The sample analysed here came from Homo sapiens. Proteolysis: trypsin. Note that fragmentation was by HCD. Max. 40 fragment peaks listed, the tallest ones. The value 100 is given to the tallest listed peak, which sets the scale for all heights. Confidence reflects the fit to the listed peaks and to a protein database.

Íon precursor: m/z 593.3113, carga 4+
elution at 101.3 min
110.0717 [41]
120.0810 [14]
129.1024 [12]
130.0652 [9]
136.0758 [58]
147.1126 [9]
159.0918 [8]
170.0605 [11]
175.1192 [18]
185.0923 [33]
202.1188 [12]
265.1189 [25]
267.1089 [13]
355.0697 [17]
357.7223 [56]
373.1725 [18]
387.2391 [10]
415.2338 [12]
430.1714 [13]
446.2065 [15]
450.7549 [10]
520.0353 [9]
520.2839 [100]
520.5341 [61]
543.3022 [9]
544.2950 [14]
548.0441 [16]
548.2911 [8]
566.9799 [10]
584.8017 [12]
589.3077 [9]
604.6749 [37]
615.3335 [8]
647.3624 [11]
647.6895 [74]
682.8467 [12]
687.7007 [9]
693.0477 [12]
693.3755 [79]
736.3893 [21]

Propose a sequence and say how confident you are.
YEHELALRQ(+0.98)TVEADVNGLRR
Reliability: 90%
Competing matches: YEHELALRQTVEADVNGLRR selected as M+1 [10%]
Deamidation and a 13C precursor both add about 1 Da.

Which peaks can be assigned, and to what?
Imm-H 110.0717, Imm-Y 136.0758, y1 175.1192, a2 265.1189, internal EH 267.1089, y6++ 357.7223, y7++ 415.2338, b3 430.1714, y8++ 450.7549, y18++++ 520.2839, y18++++ iso1 520.5341, y14+++ 543.3022, y15+++ 566.9799, y16+++ 604.6749, y11++ 615.3335, y17+++ 647.6895, y18+++ 693.3755, y19+++ 736.3893